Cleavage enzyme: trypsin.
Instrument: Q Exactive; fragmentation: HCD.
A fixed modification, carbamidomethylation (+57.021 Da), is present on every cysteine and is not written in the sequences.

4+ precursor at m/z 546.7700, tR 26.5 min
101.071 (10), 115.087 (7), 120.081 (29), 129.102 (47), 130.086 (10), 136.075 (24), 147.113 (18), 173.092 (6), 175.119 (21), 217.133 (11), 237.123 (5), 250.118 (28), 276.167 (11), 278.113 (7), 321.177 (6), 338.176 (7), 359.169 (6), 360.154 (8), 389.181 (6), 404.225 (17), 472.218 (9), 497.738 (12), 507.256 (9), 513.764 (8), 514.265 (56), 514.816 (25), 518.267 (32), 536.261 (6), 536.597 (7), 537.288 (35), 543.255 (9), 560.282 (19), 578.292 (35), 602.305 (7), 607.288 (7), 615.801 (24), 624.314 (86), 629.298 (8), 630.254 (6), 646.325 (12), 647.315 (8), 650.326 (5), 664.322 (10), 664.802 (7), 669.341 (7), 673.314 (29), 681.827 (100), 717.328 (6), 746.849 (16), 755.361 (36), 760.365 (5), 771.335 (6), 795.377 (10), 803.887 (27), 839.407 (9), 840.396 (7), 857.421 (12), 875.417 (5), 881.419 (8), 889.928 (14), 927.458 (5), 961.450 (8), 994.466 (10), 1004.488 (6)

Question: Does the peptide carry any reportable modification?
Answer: No, none.

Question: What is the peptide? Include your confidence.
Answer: NYKTAPFDSRFPNQNQTR
Reliability: 0.99
Lower-ranked matches: none

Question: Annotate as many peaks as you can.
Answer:
mz,ion
101.07,imm Q
120.08,imm F
136.08,imm Y
173.09,int(TA)
175.12,y(1)
250.12,a(2)
276.17,y(2)
278.11,b(2)
338.18,b(6)++
359.17,int(DSR)
360.15,int(PFD)
389.18,b(3)-NH3
404.23,y(3)
472.22,int(QNQT)
507.26,b(4)
518.27,y(4)
536.26,y(13)+++
536.60,y(13)+++ 13C
560.28,b(5)-H2O
578.29,b(5)
615.80,y(10)-NH3++
624.31,y(10)++
629.30,y(5)-NH3
646.33,y(5)
664.32,b(11)++
673.31,y(11)-NH3++
681.83,y(11)++
746.85,y(12)-NH3++
755.36,y(12)++
760.37,y(6)
795.38,y(13)-NH3++
803.89,y(13)++
839.41,y(14)++
840.40,y(7)-NH3
857.42,y(7)
881.42,y(15)-NH3++
889.93,y(15)++
1004.49,y(8)

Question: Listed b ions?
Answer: b2, b4, b5, b6 and b11.

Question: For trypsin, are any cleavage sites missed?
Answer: Missed cleavage count: 2; located after K3 and R10.

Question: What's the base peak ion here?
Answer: At m/z 681.827: y(11)++, corresponding to the last 11 residues (DSRFPNQNQTR), charge 2+.

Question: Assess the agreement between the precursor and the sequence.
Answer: A theoretical m/z of 546.7700 puts the error at 0.0 ppm.